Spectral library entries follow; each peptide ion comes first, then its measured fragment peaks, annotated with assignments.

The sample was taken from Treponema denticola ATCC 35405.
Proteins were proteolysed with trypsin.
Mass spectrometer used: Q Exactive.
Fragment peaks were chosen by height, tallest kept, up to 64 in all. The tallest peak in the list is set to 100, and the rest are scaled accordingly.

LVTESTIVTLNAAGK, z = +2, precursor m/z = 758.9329
120.081	5	?
129.102	23	y1-H2O+
130.086	8	y1-NH3+
136.076	8	?
147.113	13	y1+
175.119	7	?
183.113	7	internal VT-H2O
185.092	6	?
185.165	100	a2+
186.087	7	internal NA
187.144	7	internal TI-CO
197.128	6	internal TI-H2O
201.123	16	internal VT
203.102	27	internal TE-CO
204.134	22	y2+
213.087	8	internal TE-H2O
213.160	55	b2+
215.139	10	internal TI
228.134	5	internal LN
231.097	40	internal TE
243.109	5	?
275.171	23	y3+
284.161	15	internal STI-H2O
296.197	20	b3-H2O+
299.171	7	internal LNA
300.119	17	internal TES-H2O
302.171	5	internal STI
312.154	6	?
314.207	20	b3+
318.129	14	internal TES
329.182	8	y4-NH3+
346.208	23	y4+
369.186	5	?
382.210	5	?
383.156	13	?
397.245	7	?
400.219	8	internal TLNA
401.169	16	?
413.203	7	?
425.245	6	?
443.235	7	?
453.245	5	?
460.252	31	y5+
466.268	5	?
470.249	6	?
484.277	5	?
496.241	9	?
499.288	8	?
514.251	11	?
573.336	21	y6+
585.260	13	?
595.307	9	?
613.319	8	b6-H2O+
640.342	9	?
674.383	42	y7+
698.344	10	?
739.412	6	?
773.451	45	y8+
826.404	23	?
886.536	15	y9+
939.489	6	?
987.584	11	y10+
1074.616	15	y11+
1304.708	8	y13+
Posterior probability: 99%

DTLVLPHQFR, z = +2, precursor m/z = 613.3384
120.081	4	imm. F
126.055	2	?
129.102	5	?
136.076	4	?
144.066	8	?
147.113	3	?
155.093	2	?
158.092	4	y1-NH3+
166.061	3	?
175.119	13	y1+
183.149	2	?
185.165	11	internal LV-CO
187.144	4	internal TL-CO
189.087	14	a2+
199.071	21	b2-H2O+
207.125	3	internal PH-CO
213.160	8	internal LV
215.139	4	internal TL
217.082	28	b2+
235.119	23	internal PH
249.099	2	?
254.148	2	?
266.125	8	internal HQ
267.134	2	?
284.160	9	?
286.140	2	?
294.155	11	?
298.176	2	?
299.149	2	?
302.171	3	a3+
312.155	75	b3-H2O+
314.206	2	internal TLV
322.187	6	y2+
330.165	36	b3+
342.682	15	y5++
348.202	2	internal LPH
363.177	10	internal PHQ
399.225	2	y6++
401.240	3	a4+
413.192	2	internal HQF
415.208	4	?
416.192	3	?
429.235	7	b4+
433.219	5	y3-NH3+
441.186	3	?
450.246	8	y3+
476.260	2	internal LPHQ
510.244	3	internal PHQF
527.272	3	?
549.282	2	?
570.278	6	y4-NH3+
587.305	12	y4+
624.330	3	?
650.303	2	?
664.310	2	?
666.342	2	?
667.331	14	y5-NH3+
684.357	100	y5+
777.391	3	?
779.428	3	?
780.417	4	y6-NH3+
797.441	40	y6+
896.510	26	y7+
1009.594	7	y8+
Posterior probability: 99%

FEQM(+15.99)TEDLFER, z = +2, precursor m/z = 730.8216
120.081	100	imm. F
129.066	7	?
129.102	37	?
130.087	10	?
136.076	19	?
147.113	14	?
158.092	8	y1-NH3+
159.076	7	?
159.092	6	?
167.082	8	?
170.092	9	?
175.119	55	y1+
181.097	6	?
186.091	12	?
187.144	8	?
195.076	13	?
198.087	15	?
198.124	10	?
204.134	8	?
212.103	6	?
213.087	7	?
216.098	22	?
217.134	11	?
226.119	25	?
240.098	10	?
240.134	5	?
245.129	9	?
249.123	48	a2+
259.075	10	?
277.118	22	b2+
283.177	9	?
304.161	12	y2+
313.151	6	?
346.124	7	internal TED
372.188	9	?
405.178	11	b3+
434.201	6	y3-NH3+
451.228	19	y3+
451.273	12	?
469.242	5	?
551.762	13	?
564.315	50	y4+
566.293	11	?
583.761	14	y9-H2O++
679.341	36	y5+
703.353	18	?
790.372	7	y6-H2O+
808.382	22	y6+
817.447	6	?
834.373	6	?
887.474	13	?
891.423	8	y7-H2O+
909.431	48	y7+
992.469	32	y8-CH4SO+
1027.575	6	?
1028.562	10	?
1056.459	7	y8+
1102.519	6	?
1103.501	20	?
1117.549	5	?
1120.529	14	y9-CH4SO+
1390.642	8	?
1476.663	6	?
1477.672	14	?
Posterior probability: 99%

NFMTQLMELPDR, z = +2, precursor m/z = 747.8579
120.081	68	imm. F
129.066	4	?
129.102	26	?
130.065	18	?
136.076	14	?
147.113	9	?
155.081	4	?
158.093	6	y1-NH3+
159.092	5	?
175.087	13	?
175.119	66	y1+
183.149	5	?
185.092	4	internal PD-CO
197.128	6	?
201.123	4	?
212.102	6	internal TQ-H2O
213.087	6	internal PD
214.155	5	internal QL-CO
215.103	5	?
216.097	13	?
217.097	18	?
227.082	12	?
227.175	4	?
229.119	7	?
230.114	18	internal TQ
233.094	6	internal MT
234.124	100	a2+
242.150	6	internal QL
243.098	5	?
245.092	6	b2-NH3+
245.132	5	internal LM
261.085	6	?
262.118	42	b2+
273.118	6	y2-NH3+
284.142	6	?
294.181	12	?
300.132	4	?
322.188	10	?
326.147	11	?
327.166	6	?
334.122	8	?
343.144	5	internal MTQ-H2O
343.197	5	internal TQL
356.163	4	internal LME-H2O
358.121	4	?
361.153	5	internal MTQ
370.172	28	y3-NH3+
374.174	7	internal LME
376.130	5	b3-NH3+
387.199	41	y3+
393.159	22	b3+
413.184	6	?
474.240	4	internal MTQL
476.195	4	b4-H2O+
483.257	6	y4-NH3+
500.283	41	y4+
611.315	5	y5-H2O+
629.325	21	y5+
760.365	41	y6+
873.450	32	y7+
984.483	10	y8-NH3+
1001.506	20	y8+
1102.556	41	y9+
1233.596	28	y10+
Posterior probability: 99%

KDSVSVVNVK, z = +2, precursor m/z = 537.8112
120.081	9	?
129.102	100	y1-H2O+
130.086	27	y1-NH3+
136.076	18	?
147.113	40	y1+
159.113	7	?
175.119	8	?
183.113	3	?
183.149	4	?
186.124	8	?
187.108	11	?
199.107	5	?
201.123	6	?
209.092	8	?
214.118	15	?
226.119	13	b2-H2O+
227.102	10	b2-NH3+
229.118	3	?
232.140	5	?
242.186	3	?
244.129	13	b2+
246.181	13	y2+
249.160	11	?
256.129	4	?
260.197	12	?
268.165	4	internal VSV-H2O
277.154	8	?
278.158	9	?
284.124	6	internal DSV-H2O
286.176	5	internal VSV
302.133	3	internal DSV
313.188	6	internal VVN
314.135	3	b3-NH3+
331.162	4	b3+
343.197	13	y3-NH3+
355.198	9	?
360.224	21	y3+
371.155	10	?
373.209	3	internal SVSV
382.209	3	?
389.167	5	internal DSVS
400.220	7	internal SVVN
402.235	5	?
424.237	8	?
448.256	8	?
452.213	5	?
459.293	15	y4+
470.224	10	?
499.285	3	?
529.300	4	precursor-NH3++
535.285	4	?
558.364	4	y5+
569.298	3	?
588.335	3	a6+
598.320	4	b6-H2O+
616.330	10	b6+
645.392	14	y6+
715.397	6	b7+
744.464	4	y7+
750.417	5	?
829.443	5	b8+
831.495	9	y8+
847.470	3	?
946.523	10	y9+
Posterior probability: 99%

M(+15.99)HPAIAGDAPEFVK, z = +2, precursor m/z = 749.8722
120.081	27	imm. F
129.102	25	y1-H2O+
130.086	14	y1-NH3+
136.076	11	?
141.102	8	internal PA-CO
147.113	19	y1+
148.087	7	?
157.134	4	?
158.093	4	?
165.077	4	?
166.061	8	?
169.097	19	internal PA
175.119	17	?
176.082	10	?
183.113	5	?
193.109	25	?
194.080	4	?
199.107	7	internal PE-CO
201.123	7	?
204.077	35	?
211.108	4	?
221.103	100	b2-CH4SO+
227.103	20	internal PE
228.134	4	?
229.118	5	?
240.135	5	?
244.092	4	internal AGD
246.181	9	y2+
257.107	17	a2+
267.090	7	b2-H2O+
268.075	5	?
277.154	5	?
282.181	11	internal PAI
285.102	49	b2+
347.206	6	?
353.219	5	internal PAIA
374.171	18	internal PEF
393.250	11	y3+
453.191	10	b4+
473.241	8	internal PEFV
479.262	5	?
483.220	4	?
507.259	6	?
525.267	10	internal PAIAGD
544.279	4	?
566.276	6	b5+
596.302	7	?
619.345	35	y5+
637.313	4	b6+
686.320	8	?
690.382	24	y6+
805.402	5	y7+
809.356	5	b8+
816.400	4	b9-CH4SO+
822.396	6	?
862.428	12	y8+
880.398	13	b9+
933.467	12	y9+
939.471	4	?
941.475	4	?
1046.555	7	y10+
1106.498	5	b11+
1117.585	6	y11+
1214.639	33	y12+
Posterior probability: 99%